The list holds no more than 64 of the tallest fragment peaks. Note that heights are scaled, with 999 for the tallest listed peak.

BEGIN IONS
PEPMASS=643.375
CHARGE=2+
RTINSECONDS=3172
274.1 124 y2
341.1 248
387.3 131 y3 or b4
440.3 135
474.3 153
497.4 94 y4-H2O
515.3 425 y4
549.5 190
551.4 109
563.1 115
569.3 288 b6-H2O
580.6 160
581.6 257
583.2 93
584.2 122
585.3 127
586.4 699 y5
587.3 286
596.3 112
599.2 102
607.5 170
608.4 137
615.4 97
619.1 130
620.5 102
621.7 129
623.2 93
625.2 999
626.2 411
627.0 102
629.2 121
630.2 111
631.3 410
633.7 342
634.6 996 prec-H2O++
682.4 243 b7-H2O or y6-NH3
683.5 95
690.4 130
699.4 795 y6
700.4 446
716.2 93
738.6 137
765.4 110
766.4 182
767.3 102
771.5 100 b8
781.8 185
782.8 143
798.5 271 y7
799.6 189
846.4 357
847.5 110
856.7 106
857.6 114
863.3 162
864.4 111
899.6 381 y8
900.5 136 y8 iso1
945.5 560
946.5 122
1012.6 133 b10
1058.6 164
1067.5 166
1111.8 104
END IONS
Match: IGSETVLAQIVR
Confidence in the match: 0.99
Modified residues: none
Molecular formula: C56H100N16O18
Monoisotopic mass: 1284.7402 Da
Explained intensity: 34%
Cleavages seen: 6 of 11
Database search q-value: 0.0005
Neutral mass: 1284.735 Da
Order not shown by the fragments: I1-E4, Q9-I10, V11-R12

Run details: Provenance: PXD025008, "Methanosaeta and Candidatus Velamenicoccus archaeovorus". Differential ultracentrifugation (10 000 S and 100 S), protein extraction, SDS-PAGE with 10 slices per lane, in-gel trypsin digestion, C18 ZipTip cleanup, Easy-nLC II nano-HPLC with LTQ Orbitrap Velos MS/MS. Sample conditions: run type: fraction series; organism: Methanosaeta and Candidatus Velamenicoccus archaeovorus (enrichment culture); material: cells; medium: methanogenic medium with limonene as carbon source; fraction: gel slice 02. Proteolysis was carried out with trypsin. MS instrument: LTQ Orbitrap Velos | fragmentation: CID. Expect fragment mass errors of up to 0.5 m/z.